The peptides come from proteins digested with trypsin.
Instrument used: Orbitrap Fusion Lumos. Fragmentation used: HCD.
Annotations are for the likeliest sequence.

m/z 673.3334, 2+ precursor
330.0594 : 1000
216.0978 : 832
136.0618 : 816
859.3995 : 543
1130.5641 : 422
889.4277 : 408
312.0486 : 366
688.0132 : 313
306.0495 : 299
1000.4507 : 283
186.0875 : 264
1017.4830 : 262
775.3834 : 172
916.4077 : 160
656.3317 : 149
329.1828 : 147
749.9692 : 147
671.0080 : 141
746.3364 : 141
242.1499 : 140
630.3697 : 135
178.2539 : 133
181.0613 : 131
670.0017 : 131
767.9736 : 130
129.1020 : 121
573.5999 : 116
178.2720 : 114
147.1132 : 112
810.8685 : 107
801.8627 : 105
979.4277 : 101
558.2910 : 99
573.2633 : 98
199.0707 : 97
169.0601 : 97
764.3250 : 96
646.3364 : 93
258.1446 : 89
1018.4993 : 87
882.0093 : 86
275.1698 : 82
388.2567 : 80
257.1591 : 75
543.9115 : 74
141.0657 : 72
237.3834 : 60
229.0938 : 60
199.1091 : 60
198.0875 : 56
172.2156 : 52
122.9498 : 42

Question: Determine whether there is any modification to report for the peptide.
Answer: No.

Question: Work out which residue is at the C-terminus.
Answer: Lysine, K.

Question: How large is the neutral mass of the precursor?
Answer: M = (m/z − 1.00728) × 2 = 1344.652 Da.

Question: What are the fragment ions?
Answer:
- y1 +K, 147.1132
- y2 +Q, 275.1698
- y3 +L, 388.2567
- y5 +EE, 646.3364
- y6 +E, 775.3834
- y7 +N, 889.4277
- y8 +Q, 1017.4830
- y9 +L, 1130.5641
- b2 +SQ, 216.0978
- b3 +L, 329.1828
- y1-H2O, 129.1020
- y2-H2O, 257.1591
- y2-NH3, 258.1446
- y8-NH3, 1000.4507
- b2-H2O, 198.0875
- b2-NH3, 199.0707

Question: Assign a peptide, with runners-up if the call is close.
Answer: {"SQLQNEEELQK": "99%"}

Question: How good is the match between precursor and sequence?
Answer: The computed m/z is 673.3333; the error is therefore +0.1 ppm.